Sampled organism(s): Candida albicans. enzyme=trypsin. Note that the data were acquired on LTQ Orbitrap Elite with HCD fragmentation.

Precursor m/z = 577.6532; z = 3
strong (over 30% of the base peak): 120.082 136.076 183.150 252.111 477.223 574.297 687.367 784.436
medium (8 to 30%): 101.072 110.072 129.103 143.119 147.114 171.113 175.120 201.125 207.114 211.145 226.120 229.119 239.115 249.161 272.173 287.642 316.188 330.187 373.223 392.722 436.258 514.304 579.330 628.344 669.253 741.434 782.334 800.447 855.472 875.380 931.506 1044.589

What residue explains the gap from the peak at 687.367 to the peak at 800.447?
The observed gap, 113.080, agrees with the residue mass of leucine or isoleucine (L/I), 113.084.

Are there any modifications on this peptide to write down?
No modification to report.

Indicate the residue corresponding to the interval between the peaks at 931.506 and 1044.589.
Peak-to-peak difference 113.083; matches leucine or isoleucine (L/I), residue mass 113.084.

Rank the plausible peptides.
HNPQPIIFPLSNPTR
Assignment confidence: 99%
Alternative assignments: none

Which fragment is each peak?
- imm. Q, 101.07
- imm. H, 110.07
- imm. F, 120.08
- y1, 175.12
- PI-28 internal, 183.15
- LS internal, 201.13
- PI internal, 211.15
- PQ internal, 226.12
- b4^2, 239.12
- b2, 252.11
- b5^2, 287.64
- y3, 373.22
- y7^2, 392.72
- PQPI internal, 436.26
- b4, 477.22
- y5, 574.30
- b10^2, 579.33
- b6, 687.37
- y7, 784.44
- b7, 800.45
- y8, 931.51
- y9, 1044.59

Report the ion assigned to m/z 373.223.
The identity of the m/z 373.223 peak is y3: the last 3 residues (PTR), charge 1+.

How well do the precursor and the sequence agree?
m/z (calc) = 577.6494; error = +6.6 ppm.

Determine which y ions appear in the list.
y1, y3, y5, y7, y8 and y9.